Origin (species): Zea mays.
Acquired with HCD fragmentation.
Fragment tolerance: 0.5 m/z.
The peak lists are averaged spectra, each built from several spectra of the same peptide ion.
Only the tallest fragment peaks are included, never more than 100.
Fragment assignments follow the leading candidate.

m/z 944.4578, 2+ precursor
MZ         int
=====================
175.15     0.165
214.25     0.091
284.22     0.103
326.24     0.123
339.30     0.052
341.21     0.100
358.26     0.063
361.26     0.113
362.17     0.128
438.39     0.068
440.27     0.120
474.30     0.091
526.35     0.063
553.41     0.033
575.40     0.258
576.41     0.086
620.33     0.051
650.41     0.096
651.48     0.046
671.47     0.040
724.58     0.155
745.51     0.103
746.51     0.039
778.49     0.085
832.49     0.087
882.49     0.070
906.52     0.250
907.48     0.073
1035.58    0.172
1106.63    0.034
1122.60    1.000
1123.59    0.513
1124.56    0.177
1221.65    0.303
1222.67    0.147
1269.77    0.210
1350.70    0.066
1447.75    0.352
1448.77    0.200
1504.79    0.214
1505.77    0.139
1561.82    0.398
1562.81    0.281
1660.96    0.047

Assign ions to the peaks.
y1 at 175.15; y2 at 361.26; y3 at 474.30; y4 at 575.40; y7 at 906.52; y8 at 1035.58; y9 at 1122.60; y10 at 1221.65; y11 at 1350.70; y12 at 1447.75; y12++ at 724.58; y13 at 1504.79; y14 at 1561.82; y15 at 1660.96; b7-NH3 at 650.41; y4 iso1 at 576.41; b7-NH3 iso1 at 651.48; y7 iso1 at 907.48; y9 iso1 at 1123.59; y10 iso1 at 1222.67; y12 iso1 at 1448.77; y13 iso1 at 1505.77; y14 iso1 at 1562.81

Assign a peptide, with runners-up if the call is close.
LNVGGPEVSEESDTLWR
Match probability: 0.99

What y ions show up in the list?
y1, y2, y3, y4, y7, y8, y9, y10, y11, y12, y13, y14 and y15.

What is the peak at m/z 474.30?
m/z 474.30 is assigned as y3, that is, the last 3 residues (LWR), charge 1+.